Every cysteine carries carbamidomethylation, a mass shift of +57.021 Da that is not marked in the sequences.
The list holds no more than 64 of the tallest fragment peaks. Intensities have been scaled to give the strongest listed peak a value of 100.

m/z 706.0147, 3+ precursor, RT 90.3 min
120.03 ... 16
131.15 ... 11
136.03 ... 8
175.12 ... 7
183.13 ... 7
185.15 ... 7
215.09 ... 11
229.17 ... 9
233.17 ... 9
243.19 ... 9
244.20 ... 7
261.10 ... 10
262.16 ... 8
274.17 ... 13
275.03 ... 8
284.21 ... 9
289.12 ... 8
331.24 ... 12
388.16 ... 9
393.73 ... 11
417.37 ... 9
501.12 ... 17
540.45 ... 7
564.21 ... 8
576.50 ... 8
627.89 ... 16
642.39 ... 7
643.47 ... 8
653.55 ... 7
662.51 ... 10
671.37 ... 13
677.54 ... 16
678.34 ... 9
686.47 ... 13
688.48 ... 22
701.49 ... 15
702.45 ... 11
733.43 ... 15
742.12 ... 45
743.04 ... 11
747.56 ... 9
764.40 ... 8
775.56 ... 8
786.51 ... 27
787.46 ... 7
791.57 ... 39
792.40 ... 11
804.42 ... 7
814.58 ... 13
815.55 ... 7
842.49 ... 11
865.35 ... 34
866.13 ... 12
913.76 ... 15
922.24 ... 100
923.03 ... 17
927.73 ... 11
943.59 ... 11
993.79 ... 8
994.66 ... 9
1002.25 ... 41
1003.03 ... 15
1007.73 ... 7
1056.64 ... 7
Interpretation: ICNFVEVFNAYAELDRR
Match probability: 99%
Elemental formula: C94H142N26O28S
Calculated monoisotopic mass: 2115.0208 Da
Matched intensity: 44%
Cleavages seen: 10 of 16
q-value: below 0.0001
Peak annotations:
120.03 immonium F
136.03 immonium Y
175.12 y1
274.17 b2
331.24 y2
388.16 b3
627.89 y10++
671.37 y5-NH3
677.54 y11++
688.48 y5
742.12 y12++
791.57 y13++
865.35 y14++
922.24 y15++
1002.25 y16++

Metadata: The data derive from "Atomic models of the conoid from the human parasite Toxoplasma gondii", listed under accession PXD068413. The biological source of the sample is Toxoplasma gondii. The digest was prepared with trypsin. Acquisition instrument: Orbitrap Eclipse. MS2 resolution: low (0.5 m/z tolerance).